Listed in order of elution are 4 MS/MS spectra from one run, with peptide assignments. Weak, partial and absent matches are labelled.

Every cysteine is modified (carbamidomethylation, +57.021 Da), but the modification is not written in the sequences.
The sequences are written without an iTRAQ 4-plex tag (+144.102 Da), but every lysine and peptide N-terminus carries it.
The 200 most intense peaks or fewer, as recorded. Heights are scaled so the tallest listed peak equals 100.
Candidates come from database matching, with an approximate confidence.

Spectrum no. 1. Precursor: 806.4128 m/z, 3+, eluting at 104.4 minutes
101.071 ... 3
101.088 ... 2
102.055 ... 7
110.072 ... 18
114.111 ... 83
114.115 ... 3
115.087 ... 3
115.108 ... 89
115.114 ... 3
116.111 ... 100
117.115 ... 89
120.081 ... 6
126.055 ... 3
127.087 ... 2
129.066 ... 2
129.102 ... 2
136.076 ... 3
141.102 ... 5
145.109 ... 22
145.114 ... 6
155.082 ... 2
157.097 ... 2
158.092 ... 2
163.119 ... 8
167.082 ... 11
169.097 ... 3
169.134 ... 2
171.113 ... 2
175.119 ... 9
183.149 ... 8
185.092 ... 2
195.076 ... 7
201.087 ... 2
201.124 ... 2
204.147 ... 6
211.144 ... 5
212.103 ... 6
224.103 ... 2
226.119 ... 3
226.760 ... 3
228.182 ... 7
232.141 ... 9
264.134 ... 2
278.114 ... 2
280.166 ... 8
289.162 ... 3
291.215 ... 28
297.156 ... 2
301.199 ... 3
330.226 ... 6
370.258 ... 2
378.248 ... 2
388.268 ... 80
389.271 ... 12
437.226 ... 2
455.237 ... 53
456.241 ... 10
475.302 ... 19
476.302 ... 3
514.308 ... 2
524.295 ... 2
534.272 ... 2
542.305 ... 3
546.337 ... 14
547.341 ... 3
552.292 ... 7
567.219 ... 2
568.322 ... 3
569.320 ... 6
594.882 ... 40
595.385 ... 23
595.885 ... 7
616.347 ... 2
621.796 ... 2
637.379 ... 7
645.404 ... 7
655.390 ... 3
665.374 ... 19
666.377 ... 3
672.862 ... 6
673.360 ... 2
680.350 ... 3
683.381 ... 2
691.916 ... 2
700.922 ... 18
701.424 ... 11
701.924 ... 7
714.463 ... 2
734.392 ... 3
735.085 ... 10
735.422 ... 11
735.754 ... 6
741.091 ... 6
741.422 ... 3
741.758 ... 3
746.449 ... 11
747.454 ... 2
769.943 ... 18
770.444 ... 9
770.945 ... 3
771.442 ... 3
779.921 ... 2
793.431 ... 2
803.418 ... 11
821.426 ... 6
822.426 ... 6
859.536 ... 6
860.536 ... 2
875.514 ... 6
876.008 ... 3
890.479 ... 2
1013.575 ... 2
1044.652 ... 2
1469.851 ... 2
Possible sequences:
* SGPSPLS(+79.97)S(+79.97)PN(+0.98)GKLTVASPK - fairly confident, 85%
Bond coverage: 12 of 18
Assignments: y1 = 291.215 | y2 = 388.268 | y3 = 475.302 | y4 = 546.337 | y5 = 645.404 | y6 = 746.449 | y7 = 859.536 | y9 2+ = 594.882 | y11 2+ = 700.922 | b1 = 232.141 | b2 = 289.162 | b6 = 683.381 | y2-H2O = 370.258 | y11-H2O 2+ = 691.916 | y12-H3PO4 = 1469.851 | b4-H2O = 455.237 | b5-H2O = 552.292 | b6-H2O = 665.374 | a1 = 204.147 | a6 = 655.390 | GP-CO internal = 127.087 | GP internal = 155.082 | PS-CO internal = 157.097 | PS-H2O internal = 167.082 | VA internal = 171.113 | PL-CO internal = 183.149 | PS internal = 185.092 | TV internal = 201.124 | PL internal = 211.144 | GK internal = 330.226 | PN(+0.98)GK internal = 542.305 | tag ion = 145.109 | tag reporter = 114.111 | tag reporter = 114.115 | tag reporter = 115.108 | tag reporter = 115.114 | tag reporter = 116.111 | tag reporter = 117.115 | y2 M+1 = 389.271 | b4-H2O M+1 = 456.241 | y3 M+1 = 476.302 | y4 M+1 = 547.341 | y9 2+ M+1 = 595.385 | y9 2+ M+2 = 595.885 | b6-H2O M+1 = 666.377 | y11 2+ M+1 = 701.424 | y11 2+ M+2 = 701.924 | y6 M+1 = 747.454 | y7 M+1 = 860.536

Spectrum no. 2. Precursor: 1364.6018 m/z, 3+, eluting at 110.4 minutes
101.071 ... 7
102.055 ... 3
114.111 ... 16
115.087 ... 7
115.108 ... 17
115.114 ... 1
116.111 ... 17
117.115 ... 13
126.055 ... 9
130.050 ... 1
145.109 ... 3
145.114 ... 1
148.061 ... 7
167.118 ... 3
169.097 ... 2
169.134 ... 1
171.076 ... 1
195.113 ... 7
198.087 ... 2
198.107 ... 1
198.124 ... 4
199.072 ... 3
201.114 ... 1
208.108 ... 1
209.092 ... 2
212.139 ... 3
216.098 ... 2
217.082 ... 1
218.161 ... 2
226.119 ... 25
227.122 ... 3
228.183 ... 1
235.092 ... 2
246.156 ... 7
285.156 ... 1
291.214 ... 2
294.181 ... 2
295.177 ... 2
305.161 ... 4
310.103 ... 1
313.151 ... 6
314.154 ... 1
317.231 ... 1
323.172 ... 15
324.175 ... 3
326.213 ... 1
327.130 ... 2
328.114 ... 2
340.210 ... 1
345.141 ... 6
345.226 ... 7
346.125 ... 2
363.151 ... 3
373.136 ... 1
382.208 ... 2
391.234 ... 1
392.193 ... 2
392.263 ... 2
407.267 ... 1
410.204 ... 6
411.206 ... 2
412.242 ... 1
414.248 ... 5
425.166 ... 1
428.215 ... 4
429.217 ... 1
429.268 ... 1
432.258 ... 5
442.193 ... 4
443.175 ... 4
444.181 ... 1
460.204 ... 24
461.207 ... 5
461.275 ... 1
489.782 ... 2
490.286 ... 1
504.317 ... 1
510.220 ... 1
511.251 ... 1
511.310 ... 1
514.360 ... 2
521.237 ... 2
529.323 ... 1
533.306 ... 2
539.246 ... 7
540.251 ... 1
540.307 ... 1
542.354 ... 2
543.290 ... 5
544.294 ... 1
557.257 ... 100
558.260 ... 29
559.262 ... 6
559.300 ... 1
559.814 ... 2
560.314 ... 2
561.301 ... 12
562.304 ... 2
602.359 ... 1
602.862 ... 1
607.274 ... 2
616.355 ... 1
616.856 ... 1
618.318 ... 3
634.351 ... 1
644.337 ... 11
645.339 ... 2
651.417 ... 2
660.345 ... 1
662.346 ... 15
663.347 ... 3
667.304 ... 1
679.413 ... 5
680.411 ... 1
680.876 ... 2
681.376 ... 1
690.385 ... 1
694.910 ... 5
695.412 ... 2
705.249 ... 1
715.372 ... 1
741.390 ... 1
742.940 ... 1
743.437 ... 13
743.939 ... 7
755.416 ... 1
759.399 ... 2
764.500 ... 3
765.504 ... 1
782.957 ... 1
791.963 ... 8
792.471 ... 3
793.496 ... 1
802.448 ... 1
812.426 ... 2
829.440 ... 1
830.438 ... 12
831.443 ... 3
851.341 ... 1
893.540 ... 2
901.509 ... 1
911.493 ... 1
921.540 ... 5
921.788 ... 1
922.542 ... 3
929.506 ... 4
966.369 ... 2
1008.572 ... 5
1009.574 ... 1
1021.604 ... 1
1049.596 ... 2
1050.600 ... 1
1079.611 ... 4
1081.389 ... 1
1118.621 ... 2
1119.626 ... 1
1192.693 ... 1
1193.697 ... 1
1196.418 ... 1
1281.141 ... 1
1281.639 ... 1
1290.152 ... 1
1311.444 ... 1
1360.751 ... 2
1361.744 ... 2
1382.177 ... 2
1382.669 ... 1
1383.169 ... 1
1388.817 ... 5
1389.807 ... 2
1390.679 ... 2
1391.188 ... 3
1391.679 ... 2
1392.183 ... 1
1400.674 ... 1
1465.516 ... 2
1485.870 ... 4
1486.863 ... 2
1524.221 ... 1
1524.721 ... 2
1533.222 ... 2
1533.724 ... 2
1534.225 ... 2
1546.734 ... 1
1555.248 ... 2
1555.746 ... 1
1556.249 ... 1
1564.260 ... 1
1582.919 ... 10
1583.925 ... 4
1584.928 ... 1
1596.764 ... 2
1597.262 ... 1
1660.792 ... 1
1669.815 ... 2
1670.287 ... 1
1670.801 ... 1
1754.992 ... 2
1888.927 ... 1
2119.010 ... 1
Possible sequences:
* RQLHIEGAS(+79.97)LELSDDDTESKTS(+79.97)DVNDTQPPQSE as its M+2 isotope - doubtful, 25%
* RQLHIEGAS(+79.97)LELSDDDTES(+79.97)KTSDVNDTQPPQSE as its M+2 isotope - doubtful, 20%
* RQLHIEGAS(+79.97)LELS(+79.97)DDDTESKTSDVNDTQPPQSE as its M+2 isotope - doubtful, 15%
* RQLHIEGAS(+79.97)LELSDDDT(+79.97)ESKTSDVNDTQPPQSE as its M+2 isotope - doubtful, 10%
These differ only in where the modification sits.
Assignments (first sequence): y1 = 148.061 | y2 = 235.092 | y3 = 363.151 | y4 = 460.204 | y5 = 557.257 | b2 = 429.268 | b3 = 542.354 | b4 = 679.413 | b4 2+ = 340.210 | b6 = 921.540 | b6 2+ = 461.275 | b7 2+ = 489.782 | b8 = 1049.596 | y1-H2O = 130.050 | y2-H2O = 217.082 | y3-H2O = 345.141 | y3-NH3 = 346.125 | y4-H2O = 442.193 | y4-NH3 = 443.175 | y5-H2O = 539.246 | y6-H2O = 667.304 | b2-NH3 = 412.242 | b9-H3PO4 = 1118.621 | b9-H3PO4 2+ = 559.814 | b10-H3PO4 2+ = 616.355 | b11-H3PO4 = 1360.751 | b11-H3PO4 2+ = 680.876 | a3 = 514.360 | a4 = 651.417 | a6 = 893.540 | a8 = 1021.604 | PQS internal = 313.151 | QPP internal = 323.172 | PPQS internal = 410.204 | imm(Q) = 101.071 | imm(E) = 102.055 | tag ion = 145.109 | tag reporter = 114.111 | tag reporter = 115.108 | tag reporter = 115.114 | tag reporter = 116.111 | tag reporter = 117.115 | PQS internal M+1 = 314.154 | QPP internal M+1 = 324.175 | PPQS internal M+1 = 411.206 | y4-NH3 M+1 = 444.181 | y4 M+1 = 461.207 | b7 2+ M+1 = 490.286 | y5-H2O M+1 = 540.251 | y5 M+1 = 558.260 | y5 M+2 = 559.262 | b9-H3PO4 2+ M+1 = 560.314 | b10-H3PO4 2+ M+1 = 616.856 | b4 M+1 = 680.411 | b11-H3PO4 2+ M+1 = 681.376 | b6 M+1 = 922.542 | b8 M+1 = 1050.600 | b9-H3PO4 M+1 = 1119.626 | b11-H3PO4 M+1 = 1361.744

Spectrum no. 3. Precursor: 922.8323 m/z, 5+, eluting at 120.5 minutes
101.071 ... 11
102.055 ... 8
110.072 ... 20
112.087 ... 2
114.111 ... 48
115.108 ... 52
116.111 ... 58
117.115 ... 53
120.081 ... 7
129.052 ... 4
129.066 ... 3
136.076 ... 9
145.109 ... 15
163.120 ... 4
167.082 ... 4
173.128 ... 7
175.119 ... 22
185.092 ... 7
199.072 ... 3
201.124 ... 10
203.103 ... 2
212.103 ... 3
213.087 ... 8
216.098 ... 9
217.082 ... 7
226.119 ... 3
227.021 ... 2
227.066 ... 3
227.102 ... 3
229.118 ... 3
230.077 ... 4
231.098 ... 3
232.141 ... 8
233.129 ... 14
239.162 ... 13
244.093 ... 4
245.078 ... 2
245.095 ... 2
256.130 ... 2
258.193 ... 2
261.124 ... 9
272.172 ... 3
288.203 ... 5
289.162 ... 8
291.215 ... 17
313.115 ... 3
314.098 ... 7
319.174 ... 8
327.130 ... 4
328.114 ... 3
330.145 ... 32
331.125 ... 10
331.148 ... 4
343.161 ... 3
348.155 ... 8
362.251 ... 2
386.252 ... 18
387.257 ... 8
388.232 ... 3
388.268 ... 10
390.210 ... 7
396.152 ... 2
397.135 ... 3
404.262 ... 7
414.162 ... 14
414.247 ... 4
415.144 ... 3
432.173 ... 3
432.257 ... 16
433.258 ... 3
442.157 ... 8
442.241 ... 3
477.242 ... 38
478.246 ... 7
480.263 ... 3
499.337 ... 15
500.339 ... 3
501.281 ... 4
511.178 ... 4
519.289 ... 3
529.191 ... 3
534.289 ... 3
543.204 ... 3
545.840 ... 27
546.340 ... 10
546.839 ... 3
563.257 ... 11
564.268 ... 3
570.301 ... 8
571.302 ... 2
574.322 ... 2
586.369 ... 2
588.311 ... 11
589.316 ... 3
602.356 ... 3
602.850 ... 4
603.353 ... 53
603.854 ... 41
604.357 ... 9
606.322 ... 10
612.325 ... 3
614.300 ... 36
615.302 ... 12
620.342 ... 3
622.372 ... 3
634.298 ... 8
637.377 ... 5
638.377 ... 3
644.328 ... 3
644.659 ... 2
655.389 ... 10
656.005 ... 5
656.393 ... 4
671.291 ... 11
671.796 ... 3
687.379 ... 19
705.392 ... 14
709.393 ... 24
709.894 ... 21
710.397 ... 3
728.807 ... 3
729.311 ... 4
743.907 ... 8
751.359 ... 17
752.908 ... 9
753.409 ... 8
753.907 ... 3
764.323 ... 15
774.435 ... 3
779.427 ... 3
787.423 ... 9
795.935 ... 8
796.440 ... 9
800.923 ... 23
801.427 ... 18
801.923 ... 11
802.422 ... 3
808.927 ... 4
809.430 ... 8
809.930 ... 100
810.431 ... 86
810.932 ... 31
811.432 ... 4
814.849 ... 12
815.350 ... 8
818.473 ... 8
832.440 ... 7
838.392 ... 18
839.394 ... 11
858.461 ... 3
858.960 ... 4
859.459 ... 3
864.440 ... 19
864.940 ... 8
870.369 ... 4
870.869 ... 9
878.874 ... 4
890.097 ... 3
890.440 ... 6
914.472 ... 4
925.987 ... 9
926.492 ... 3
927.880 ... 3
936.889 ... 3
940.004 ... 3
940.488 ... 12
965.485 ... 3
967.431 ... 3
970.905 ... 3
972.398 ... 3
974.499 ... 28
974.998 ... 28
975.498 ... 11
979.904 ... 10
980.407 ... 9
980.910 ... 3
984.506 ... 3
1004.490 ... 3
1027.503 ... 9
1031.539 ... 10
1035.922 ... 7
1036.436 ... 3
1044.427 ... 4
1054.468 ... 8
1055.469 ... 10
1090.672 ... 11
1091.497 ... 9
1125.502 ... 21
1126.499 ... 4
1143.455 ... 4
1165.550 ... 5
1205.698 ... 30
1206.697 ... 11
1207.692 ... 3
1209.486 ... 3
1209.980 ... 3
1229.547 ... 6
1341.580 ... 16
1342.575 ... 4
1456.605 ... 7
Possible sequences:
* SSISSVLKDPDSNPYSLLDNTESDQTADTDASESHHSTNR as its M+1 isotope - fairly confident, 85%
* SSISSVLKDPDSNPYSLLDN(+0.98)TESDQTADTDASESHHSTNR - doubtful, 10%
Deamidation and a 13C precursor both add about 1 Da.
Bond coverage: 31 of 39; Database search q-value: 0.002
Assignments (first sequence): y1 = 175.119 | y2 = 289.162 | y3 = 390.210 | y4 = 477.242 | y5 = 614.300 | y6 = 751.359 | y7 = 838.392 | y8 = 967.431 | y9 = 1054.468 | y10 = 1125.502 | y10 2+ = 563.257 | y12 = 1341.580 | y12 2+ = 671.291 | y13 = 1456.605 | y13 2+ = 728.807 | y14 2+ = 764.323 | y15 2+ = 814.849 | y16 2+ = 878.874 | y18 2+ = 979.904 | y19 2+ = 1044.427 | y22 2+ = 1209.486 | b1 = 232.141 | b2 = 319.174 | b3 = 432.257 | b4 = 519.289 | b5 = 606.322 | b6 = 705.392 | b7 = 818.473 | b8 = 1090.672 | b8 2+ = 545.840 | b9 = 1205.698 | b9 2+ = 603.353 | b11 2+ = 709.393 | b12 2+ = 752.908 | b13 2+ = 809.930 | b14 2+ = 858.461 | y16-NH3 2+ = 870.369 | y17-NH3 2+ = 927.880 | y18-H2O 2+ = 970.905 | y19-NH3 2+ = 1035.922 | y21-NH3 2+ = 1143.455 | b3-H2O = 414.247 | b4-H2O = 501.281 | b5-H2O = 588.311 | b6-H2O = 687.379 | b12-H2O 2+ = 743.907 | b13-H2O 2+ = 800.923 | b16-H2O 2+ = 974.499 | b17-NH3 2+ = 1031.539 | a3 = 404.262 | SI-CO internal = 173.128 | DP-CO internal = 185.092 | ES-H2O internal = 199.072 | SI internal = 201.124 | TE-CO internal = 203.103 | NP internal = 212.103 | DP internal = 213.087 | NT internal = 216.098 | ES internal = 217.082 | LD internal = 229.118 | DN internal = 230.077 | TE internal = 231.098 | PY-CO internal = 233.129 | DQ internal = 244.093 | PY internal = 261.124 | DNT-H2O internal = 313.115 | DPD internal = 328.114 | PYS-H2O internal = 330.145 | DNT internal = 331.125 | LDN internal = 343.161 | PYS internal = 348.155 | KD internal = 388.232 | PDSN internal = 414.162 | DPDS internal = 415.144 | NTES internal = 432.173 | PYSLL internal = 574.322 | imm(Q) = 101.071 | imm(E) = 102.055 | imm(H) = 110.072 | imm(R-NH3) = 112.087 | imm(Y) = 136.076 | tag ion = 145.109 | tag reporter = 114.111 | tag reporter = 115.108 | tag reporter = 116.111 | tag reporter = 117.115 | PYS-H2O internal M+1 = 331.148 | b3 M+1 = 433.258 | y4 M+1 = 478.246 | b8 2+ M+1 = 546.340 | b8 2+ M+2 = 546.839 | b5-H2O M+1 = 589.316 | b9 2+ M+1 = 603.854 | b9 2+ M+2 = 604.357 | y5 M+1 = 615.302 | y12 2+ M+1 = 671.796 | b11 2+ M+1 = 709.894 | b11 2+ M+2 = 710.397 | y13 2+ M+1 = 729.311 | b12 2+ M+1 = 753.409 | b12 2+ M+2 = 753.907 | b13-H2O 2+ M+1 = 801.427 | b13-H2O 2+ M+2 = 801.923 | b13-H2O 2+ M+3 = 802.422 | b13 2+ M+1 = 810.431 | b13 2+ M+2 = 810.932 | b13 2+ M+3 = 811.432 | y15 2+ M+1 = 815.350 | y7 M+1 = 839.394 | b14 2+ M+1 = 858.960 | b14 2+ M+2 = 859.459 | y16-NH3 2+ M+1 = 870.869 | b16-H2O 2+ M+1 = 974.998 | b16-H2O 2+ M+2 = 975.498 | y18 2+ M+1 = 980.407 | y18 2+ M+2 = 980.910 | y9 M+1 = 1055.469 | y10 M+1 = 1126.499 | b9 M+1 = 1206.697 | b9 M+2 = 1207.692 | y22 2+ M+1 = 1209.980 | y12 M+1 = 1342.575

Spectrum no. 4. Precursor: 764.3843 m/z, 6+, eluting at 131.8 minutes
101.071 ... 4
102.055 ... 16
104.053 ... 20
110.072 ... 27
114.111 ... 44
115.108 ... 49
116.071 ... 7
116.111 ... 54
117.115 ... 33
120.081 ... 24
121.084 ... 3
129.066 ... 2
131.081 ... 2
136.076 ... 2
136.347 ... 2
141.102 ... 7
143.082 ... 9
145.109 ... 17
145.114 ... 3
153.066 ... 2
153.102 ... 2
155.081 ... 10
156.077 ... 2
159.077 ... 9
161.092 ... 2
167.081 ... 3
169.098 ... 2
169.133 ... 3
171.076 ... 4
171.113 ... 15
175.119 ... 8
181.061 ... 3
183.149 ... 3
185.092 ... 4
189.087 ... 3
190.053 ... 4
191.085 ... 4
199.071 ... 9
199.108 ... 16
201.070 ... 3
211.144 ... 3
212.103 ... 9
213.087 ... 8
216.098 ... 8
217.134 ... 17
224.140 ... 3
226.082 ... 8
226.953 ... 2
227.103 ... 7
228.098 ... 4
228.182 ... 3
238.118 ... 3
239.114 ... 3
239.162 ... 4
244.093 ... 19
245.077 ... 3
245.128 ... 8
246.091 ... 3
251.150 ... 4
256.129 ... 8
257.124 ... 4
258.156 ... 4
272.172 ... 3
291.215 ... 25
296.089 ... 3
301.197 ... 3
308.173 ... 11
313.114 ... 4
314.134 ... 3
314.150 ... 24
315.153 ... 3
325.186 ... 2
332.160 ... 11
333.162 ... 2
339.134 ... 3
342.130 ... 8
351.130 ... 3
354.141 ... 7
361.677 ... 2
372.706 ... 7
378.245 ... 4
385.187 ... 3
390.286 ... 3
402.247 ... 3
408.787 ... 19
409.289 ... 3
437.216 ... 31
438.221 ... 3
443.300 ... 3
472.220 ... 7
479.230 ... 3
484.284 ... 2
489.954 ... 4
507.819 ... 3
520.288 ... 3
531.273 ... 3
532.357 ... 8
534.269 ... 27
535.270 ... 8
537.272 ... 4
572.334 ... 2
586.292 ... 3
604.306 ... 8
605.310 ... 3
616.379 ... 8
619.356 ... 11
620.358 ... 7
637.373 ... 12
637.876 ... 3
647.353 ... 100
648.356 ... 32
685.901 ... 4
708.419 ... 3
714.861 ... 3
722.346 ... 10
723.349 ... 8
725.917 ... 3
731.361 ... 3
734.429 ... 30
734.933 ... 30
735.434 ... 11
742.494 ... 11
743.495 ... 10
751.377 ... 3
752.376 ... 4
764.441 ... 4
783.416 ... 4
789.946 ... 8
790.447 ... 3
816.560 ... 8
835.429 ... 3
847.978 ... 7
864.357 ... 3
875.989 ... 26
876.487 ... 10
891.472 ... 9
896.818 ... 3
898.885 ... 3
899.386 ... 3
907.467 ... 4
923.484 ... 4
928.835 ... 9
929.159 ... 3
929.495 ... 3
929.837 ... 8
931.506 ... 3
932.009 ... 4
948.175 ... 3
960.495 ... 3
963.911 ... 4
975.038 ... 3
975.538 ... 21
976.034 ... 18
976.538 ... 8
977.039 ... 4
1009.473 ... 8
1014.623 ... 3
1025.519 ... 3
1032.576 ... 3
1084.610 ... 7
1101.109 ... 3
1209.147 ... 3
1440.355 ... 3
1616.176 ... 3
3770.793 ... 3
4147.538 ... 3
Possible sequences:
* YEPIPFSASMNESTPTGITDHIAQGPEPNLEES(+79.97)PKRK as its M+1 isotope - leaning, 75%
* YEPIPFSASMN(+0.98)ESTPTGITDHIAQGPEPNLEES(+79.97)PKRK - doubtful, 10%
* YEPIPFSASMNESTPTGITDHIAQ(+0.98)GPEPNLEES(+79.97)PKRK - doubtful, 5%
Deamidation and a 13C precursor both add about 1 Da.
Assignments (first sequence): y1 = 291.215 | y4 = 816.560 | y4 2+ = 408.787 | y10 2+ = 783.416 | b1 = 308.173 | b2 = 437.216 | b3 = 534.269 | b4 = 647.353 | b6 = 891.472 | y5-H3PO4 2+ = 443.300 | y6-H3PO4 = 1014.623 | y6-H3PO4 2+ = 507.819 | y9-H3PO4 2+ = 685.901 | y10-H3PO4 2+ = 734.429 | y13-H3PO4 2+ = 875.989 | y15-H3PO4 2+ = 975.538 | b7-H2O = 960.495 | a4 = 619.356 | SA-CO internal = 131.081 | GP internal = 155.081 | SA internal = 159.077 | ST-CO internal = 161.092 | ST-H2O internal = 171.076 | GI internal = 171.113 | PI-CO internal = 183.149 | ST internal = 189.087 | TP internal = 199.108 | PI internal = 211.144 | PN internal = 212.103 | NE-CO internal = 216.098 | PF-CO internal = 217.134 | NE-H2O internal = 226.082 | EP internal = 227.103 | PTG-H2O internal = 238.118 | NE internal = 244.093 | PF internal = 245.128 | MN internal = 246.091 | HI internal = 251.150 | PTG internal = 256.129 | AQG internal = 257.124 | PFS-H2O internal = 314.150 | PNL internal = 325.186 | PFS internal = 332.160 | TDH internal = 354.141 | imm(Q) = 101.071 | imm(E) = 102.055 | imm(M) = 104.053 | imm(H) = 110.072 | imm(F) = 120.081 | imm(Y) = 136.076 | tag ion = 145.109 | tag reporter = 114.111 | tag reporter = 115.108 | tag reporter = 116.111 | tag reporter = 117.115 | imm(F) M+1 = 121.084 | PFS-H2O internal M+1 = 315.153 | PFS internal M+1 = 333.162 | y4 2+ M+1 = 409.289 | b2 M+1 = 438.221 | b3 M+1 = 535.270 | a4 M+1 = 620.358 | b4 M+1 = 648.356 | y10-H3PO4 2+ M+1 = 734.933 | y10-H3PO4 2+ M+2 = 735.434 | y13-H3PO4 2+ M+1 = 876.487 | y15-H3PO4 2+ M+1 = 976.034 | y15-H3PO4 2+ M+2 = 976.538 | y15-H3PO4 2+ M+3 = 977.039

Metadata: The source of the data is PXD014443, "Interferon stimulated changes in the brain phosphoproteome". Derived from Mus musculus. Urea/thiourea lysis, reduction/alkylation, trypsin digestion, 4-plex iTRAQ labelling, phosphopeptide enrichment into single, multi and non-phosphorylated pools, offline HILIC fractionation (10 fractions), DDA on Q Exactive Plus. Conditions of this sample: material: primary astrocytes; extract: singly phosphorylated peptides; fraction: 2. Proteins were subjected to digestion with trypsin.